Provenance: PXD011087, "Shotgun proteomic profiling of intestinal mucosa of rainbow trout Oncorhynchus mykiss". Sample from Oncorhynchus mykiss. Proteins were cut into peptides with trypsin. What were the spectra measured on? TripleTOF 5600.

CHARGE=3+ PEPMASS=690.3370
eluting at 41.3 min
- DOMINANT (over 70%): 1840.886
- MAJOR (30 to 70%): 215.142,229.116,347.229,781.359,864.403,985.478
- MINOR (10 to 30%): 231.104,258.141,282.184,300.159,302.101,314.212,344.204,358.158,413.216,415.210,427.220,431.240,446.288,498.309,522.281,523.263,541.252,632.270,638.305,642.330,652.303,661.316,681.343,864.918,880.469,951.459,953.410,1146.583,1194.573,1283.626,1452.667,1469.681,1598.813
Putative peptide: VELEEWHTRQDEQLEK, probability 0.90
Mods: none; Elemental formula: C89H137N25O32; Theoretical neutral mass: 2067.9861 Da; Error: +1.5 ppm; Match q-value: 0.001; Order taken from the database: E4-W6, R9-K16
Identified fragments:
y8++: 523.263
y9 +T: 1146.583
y10 +H: 1283.626
y10++: 642.330
y13++ +EEW: 864.403
y14 +L: 1840.886
y15++ +E: 985.478
b2 +VE: 229.116
y2-H2O: 258.141
y11-NH3: 1452.667
a3: 314.212